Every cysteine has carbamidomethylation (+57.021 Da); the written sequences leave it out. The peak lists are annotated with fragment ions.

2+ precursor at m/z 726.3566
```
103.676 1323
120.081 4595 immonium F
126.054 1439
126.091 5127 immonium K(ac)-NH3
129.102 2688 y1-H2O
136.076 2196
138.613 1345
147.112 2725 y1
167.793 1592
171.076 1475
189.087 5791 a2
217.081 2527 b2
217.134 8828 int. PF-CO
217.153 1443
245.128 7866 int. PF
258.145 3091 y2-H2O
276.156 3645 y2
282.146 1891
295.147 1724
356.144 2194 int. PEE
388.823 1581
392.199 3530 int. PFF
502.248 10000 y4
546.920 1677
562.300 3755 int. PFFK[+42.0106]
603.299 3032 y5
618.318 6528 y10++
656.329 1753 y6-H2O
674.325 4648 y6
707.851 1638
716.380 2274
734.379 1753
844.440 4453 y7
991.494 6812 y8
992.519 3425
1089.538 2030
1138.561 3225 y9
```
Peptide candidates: {"SEPFFK[+42.0106]ATPEEK": "99%"}
Mods: acetylation on K6 | Formula: C67H98N14O22 | Monoisotopic mass: 1450.6980 Da | Precursor mass error: +0.4 ppm | Matched intensity: 77% | Cleavages seen: 9 of 11 | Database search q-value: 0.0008 | Measured neutral mass: 1450.699 Da | Specificity: one end was not made by the enzyme | Residues whose order the peaks leave open: S1-E2, P9-E10

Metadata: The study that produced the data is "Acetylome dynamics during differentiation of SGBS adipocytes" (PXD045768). Species of origin: Homo sapiens. Experimental condition: strain: SGBS; material: differentiating adipocytes (cells); treatment: adipogenic differentiation; extract: acetyl-lysine immunoaffinity enriched peptides. Peptides were generated by digestion with trypsin. The peptides were measured on Q Exactive HF.